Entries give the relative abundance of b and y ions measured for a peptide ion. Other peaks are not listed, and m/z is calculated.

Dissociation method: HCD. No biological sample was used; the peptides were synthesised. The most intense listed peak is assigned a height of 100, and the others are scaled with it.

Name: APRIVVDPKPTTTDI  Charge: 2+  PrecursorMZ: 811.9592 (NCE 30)
247.129/1 y2
325.198/2 b3
449.224/1 y4
537.351/3 b5
587.851/1 b11^2
636.419/4 b6
647.325/25 y6
688.898/1 b13^2
746.412/6 b14^2
751.446/100 b7
775.420/1 y7
872.472/43 y8
976.594/14 b9

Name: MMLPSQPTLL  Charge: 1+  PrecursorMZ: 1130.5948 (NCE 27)
245.186/2 y2
263.088/6 b2
376.172/6 b3
443.286/47 y4
473.225/4 b4
560.257/2 b5
571.345/8 y5
688.316/58 b6
755.430/100 y7
785.368/4 b7
868.514/29 y8
886.416/10 b8
999.500/21 b9

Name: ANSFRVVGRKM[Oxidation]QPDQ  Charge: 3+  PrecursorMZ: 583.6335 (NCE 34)
147.076/100 y1
186.087/30 b2
262.103/22 y2
273.119/6 b3
288.648/2 b5^2
338.182/1 b6^2
359.156/47 y3
494.278/8 b9^2
558.325/19 b10^2
576.289/6 b5
587.306/2 y10^2
631.843/17 b11^2
665.356/2 y11^2
675.357/6 b6
695.872/56 b12^2
738.891/2 y12^2
744.399/6 b13^2
782.407/6 y13^2
801.912/78 b14^2
839.428/5 y14^2
987.548/1 b9

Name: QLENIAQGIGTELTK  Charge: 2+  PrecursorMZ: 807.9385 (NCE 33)
147.113/14 y1
242.150/32 b2
248.160/26 y2
361.245/19 y3
371.193/21 b3
485.235/16 b4
490.287/16 y4
591.335/11 y5
598.320/7 b5
648.356/62 y6
669.357/5 b6
761.440/15 y7
797.415/2 b7
818.462/76 y8
854.437/3 b8
946.520/22 y9
1017.557/100 y10
1130.642/15 y11
1244.684/18 y12
1373.727/21 y13

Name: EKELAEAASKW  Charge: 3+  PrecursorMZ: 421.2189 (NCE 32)
205.097/45 y1
246.134/16 y4^2
258.145/31 b2
333.192/97 y2
387.187/17 b3
420.224/90 y3
491.261/100 y4
500.271/14 b4
562.298/83 y5
571.309/29 b5
691.341/16 y6
700.351/14 b6

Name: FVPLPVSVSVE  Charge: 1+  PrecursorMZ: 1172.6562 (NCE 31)
148.060/4 y1
247.144/25 b2
334.161/10 y3
344.197/37 b3
433.229/7 y4
457.281/17 b4
520.261/9 y5
554.334/9 b5
653.402/9 b6
716.383/100 y7
740.434/19 b7
829.467/6 y8
839.503/8 b8
926.519/46 y9
1025.588/2 y10